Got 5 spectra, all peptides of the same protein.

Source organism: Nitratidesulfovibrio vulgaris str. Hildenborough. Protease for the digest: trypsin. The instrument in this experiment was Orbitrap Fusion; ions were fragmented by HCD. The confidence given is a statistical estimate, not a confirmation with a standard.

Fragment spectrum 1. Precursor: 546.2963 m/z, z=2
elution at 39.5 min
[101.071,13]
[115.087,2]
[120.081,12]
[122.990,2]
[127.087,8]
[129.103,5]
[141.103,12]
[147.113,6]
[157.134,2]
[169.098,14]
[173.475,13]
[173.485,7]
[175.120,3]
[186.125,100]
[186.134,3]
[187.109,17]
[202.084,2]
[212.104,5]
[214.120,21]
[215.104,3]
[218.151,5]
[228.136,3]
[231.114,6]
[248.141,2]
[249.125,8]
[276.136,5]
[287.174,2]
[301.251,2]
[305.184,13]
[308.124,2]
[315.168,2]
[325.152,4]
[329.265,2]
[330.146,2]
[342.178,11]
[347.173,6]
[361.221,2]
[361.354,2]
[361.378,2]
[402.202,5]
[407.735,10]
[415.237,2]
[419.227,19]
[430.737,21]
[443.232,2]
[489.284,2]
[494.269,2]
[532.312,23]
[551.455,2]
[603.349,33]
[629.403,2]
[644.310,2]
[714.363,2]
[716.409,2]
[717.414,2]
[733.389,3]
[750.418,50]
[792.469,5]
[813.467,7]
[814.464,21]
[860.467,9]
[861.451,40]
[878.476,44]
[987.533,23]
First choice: NVQFALNSAK (confidence 99%)
Identified fragments: 147.113 is y1; 218.151 is y2; 305.184 is y3; 419.227 is y4; 532.312 is y5; 603.349 is y6; 750.418 is y7; 878.476 is y8; 214.120 is b2; 342.178 is b3; 129.103 is y1-H2O; 287.174 is y3-H2O; 402.202 is y4-NH3; 733.389 is y7-NH3; 860.467 is y8-H2O; 861.451 is y8-NH3; 430.737 is y8-H2O++; 325.152 is b3-NH3; 186.125 is a2; 202.084 is int NS; 228.136 is int VQ; 248.141 is int QF-CO; 276.136 is int QF; 315.168 is int LNS; 347.173 is int QFA; 101.071 is immonium Q; 120.081 is immonium F

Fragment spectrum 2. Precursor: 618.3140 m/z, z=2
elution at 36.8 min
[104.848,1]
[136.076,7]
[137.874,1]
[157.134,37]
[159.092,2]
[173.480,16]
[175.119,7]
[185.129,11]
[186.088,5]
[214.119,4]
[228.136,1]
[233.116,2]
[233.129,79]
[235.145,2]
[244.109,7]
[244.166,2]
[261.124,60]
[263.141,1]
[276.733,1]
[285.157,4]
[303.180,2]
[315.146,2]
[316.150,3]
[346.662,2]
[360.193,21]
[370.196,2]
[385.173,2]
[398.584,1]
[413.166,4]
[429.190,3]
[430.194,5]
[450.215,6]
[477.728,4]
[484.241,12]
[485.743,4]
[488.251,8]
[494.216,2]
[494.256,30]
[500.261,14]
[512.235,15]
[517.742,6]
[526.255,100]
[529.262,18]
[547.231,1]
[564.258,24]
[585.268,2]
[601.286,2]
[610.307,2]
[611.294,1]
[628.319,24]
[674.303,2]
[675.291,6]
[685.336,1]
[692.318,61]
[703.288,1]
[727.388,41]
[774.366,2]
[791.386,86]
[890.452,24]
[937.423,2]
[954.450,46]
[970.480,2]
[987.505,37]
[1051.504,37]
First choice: ALPYVQNM[Oxidation]QR (confidence 99%)
Identified fragments: 175.119 is y1; 303.180 is y2; 450.215 is y3; 564.258 is y4; 692.318 is y5; 346.662 is y5++; 791.386 is y6; 954.450 is y7; 477.728 is y7++; 1051.504 is y8; 526.255 is y8++; 185.129 is b2; 500.261 is y4-CH4SO; 547.231 is y4-NH3; 628.319 is y5-CH4SO; 675.291 is y5-NH3; 727.388 is y6-CH4SO; 774.366 is y6-NH3; 890.452 is y7-CH4SO; 937.423 is y7-NH3; 987.505 is y8-CH4SO; 494.256 is y8-CH4SO++; 517.742 is y8-NH3++; 157.134 is a2; 228.136 is int VQ; 233.129 is int PY-CO; 235.145 is int YV-CO; 261.124 is int PY; 263.141 is int YV; 360.193 is int PYV; 488.251 is int PYVQ; 136.076 is immonium Y

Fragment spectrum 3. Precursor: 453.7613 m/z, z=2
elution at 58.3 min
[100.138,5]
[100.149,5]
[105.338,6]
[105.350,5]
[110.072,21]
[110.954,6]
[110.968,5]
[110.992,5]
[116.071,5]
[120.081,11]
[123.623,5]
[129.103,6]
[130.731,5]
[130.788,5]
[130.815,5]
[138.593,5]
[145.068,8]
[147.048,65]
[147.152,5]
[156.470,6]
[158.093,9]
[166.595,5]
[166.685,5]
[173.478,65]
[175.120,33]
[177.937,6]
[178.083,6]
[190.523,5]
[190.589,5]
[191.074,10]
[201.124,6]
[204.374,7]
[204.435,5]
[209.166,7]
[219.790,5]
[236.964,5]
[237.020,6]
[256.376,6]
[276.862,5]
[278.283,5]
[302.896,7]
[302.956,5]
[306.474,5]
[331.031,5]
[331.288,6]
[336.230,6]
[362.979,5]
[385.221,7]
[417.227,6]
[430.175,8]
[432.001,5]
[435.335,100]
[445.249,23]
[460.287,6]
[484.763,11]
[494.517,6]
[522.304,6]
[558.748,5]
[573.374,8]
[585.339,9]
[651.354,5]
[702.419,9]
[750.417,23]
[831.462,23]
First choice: RVELSFR (confidence 98%)
Identified fragments: 175.120 is y1; 522.304 is y4; 651.354 is y5; 750.417 is y6; 385.221 is b3; 585.339 is b5; 158.093 is y1-NH3; 445.249 is precursor-NH3++; 120.081 is immonium F

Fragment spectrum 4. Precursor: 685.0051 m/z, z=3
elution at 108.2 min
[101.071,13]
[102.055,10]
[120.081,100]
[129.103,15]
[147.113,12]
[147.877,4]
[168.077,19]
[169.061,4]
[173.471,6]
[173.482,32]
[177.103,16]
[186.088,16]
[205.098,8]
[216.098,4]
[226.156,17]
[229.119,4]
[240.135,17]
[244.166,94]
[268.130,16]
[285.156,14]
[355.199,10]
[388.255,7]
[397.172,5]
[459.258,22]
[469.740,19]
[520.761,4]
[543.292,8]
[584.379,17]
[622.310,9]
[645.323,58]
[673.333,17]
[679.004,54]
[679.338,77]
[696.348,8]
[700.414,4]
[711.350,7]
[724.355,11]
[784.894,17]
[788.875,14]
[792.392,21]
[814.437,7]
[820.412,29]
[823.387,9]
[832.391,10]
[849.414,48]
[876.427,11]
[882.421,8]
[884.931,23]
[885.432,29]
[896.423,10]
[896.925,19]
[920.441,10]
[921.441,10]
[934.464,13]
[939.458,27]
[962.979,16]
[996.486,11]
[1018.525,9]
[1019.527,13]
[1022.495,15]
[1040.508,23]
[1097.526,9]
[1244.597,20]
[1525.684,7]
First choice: QGVEASRLDTFGFGESQPK (confidence 99%)
Identified fragments: 147.113 is y1; 244.166 is y2; 459.258 is y4; 645.323 is y6; 792.392 is y7; 849.414 is y8; 996.486 is y9; 1097.526 is y10; 784.894 is y14++; 820.412 is y15++; 884.931 is y16++; 934.464 is y17++; 962.979 is y18++; 186.088 is b2; 285.156 is b3; 129.103 is y1-H2O; 226.156 is y2-H2O; 355.199 is y3-NH3; 832.391 is y8-NH3; 876.427 is y16-NH3++; 168.077 is b2-H2O; 169.061 is b2-NH3; 268.130 is b3-NH3; 397.172 is b4-NH3; 711.350 is b7-NH3; 939.458 is b9-NH3; 469.740 is b9-H2O++; 1040.508 is b10-NH3; 520.761 is b10-NH3++; 1244.597 is b12-NH3; 622.310 is b12-H2O++; 724.355 is b14-H2O++; 788.875 is b15-H2O++; 896.423 is b17-H2O++; 101.071 is a1; 679.004 is precursor-H2O+++; 679.338 is precursor-NH3+++; 177.103 is int FG-CO; 205.098 is int FG; 216.098 is int SQ; 229.119 is int VE; 102.055 is immonium E; 120.081 is immonium F; 885.432 is y16++ isotope; 896.925 is b17-H2O++ isotope
Probable second peptide in the scan: FKENC[Carbamidomethyl]AVALGFDDPVAVAK, charge 3, m/z 684.35; its peaks: 388.255 is y4; 584.379 is y6; 814.437 is y8; 1018.525 is y10

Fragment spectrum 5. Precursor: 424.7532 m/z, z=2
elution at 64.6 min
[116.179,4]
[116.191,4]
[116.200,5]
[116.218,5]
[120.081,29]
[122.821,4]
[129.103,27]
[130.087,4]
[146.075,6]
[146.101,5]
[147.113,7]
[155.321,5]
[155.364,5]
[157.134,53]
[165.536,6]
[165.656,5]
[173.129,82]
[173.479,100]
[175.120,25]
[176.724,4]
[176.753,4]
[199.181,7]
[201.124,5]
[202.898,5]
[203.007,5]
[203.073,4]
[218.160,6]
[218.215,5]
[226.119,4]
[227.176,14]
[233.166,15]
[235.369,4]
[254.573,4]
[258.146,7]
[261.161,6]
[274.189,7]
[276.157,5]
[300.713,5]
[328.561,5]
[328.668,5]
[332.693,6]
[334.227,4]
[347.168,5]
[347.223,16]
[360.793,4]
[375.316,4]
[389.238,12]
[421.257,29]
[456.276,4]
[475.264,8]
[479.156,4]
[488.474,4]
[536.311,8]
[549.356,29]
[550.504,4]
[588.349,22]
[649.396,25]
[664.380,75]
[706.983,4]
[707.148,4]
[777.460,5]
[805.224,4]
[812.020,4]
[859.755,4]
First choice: ALDKFVR (confidence 99%)
Identified fragments: 175.120 is y1; 274.189 is y2; 421.257 is y3; 549.356 is y4; 664.380 is y5; 332.693 is y5++; 777.460 is y6; 389.238 is y6++; 157.134 is a2; 120.081 is immonium F

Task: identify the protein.
OmpA family protein (DVU_1422, Q72C62).

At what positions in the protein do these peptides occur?
ALPYVQNMQR (142-151), ALDKFVR (223-229), NVQFALNSAK (253-262), QGVEASRLDTFGFGESQPK (319-337), RVELSFR (351-357).

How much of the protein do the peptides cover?
53 out of 357 residues (15%).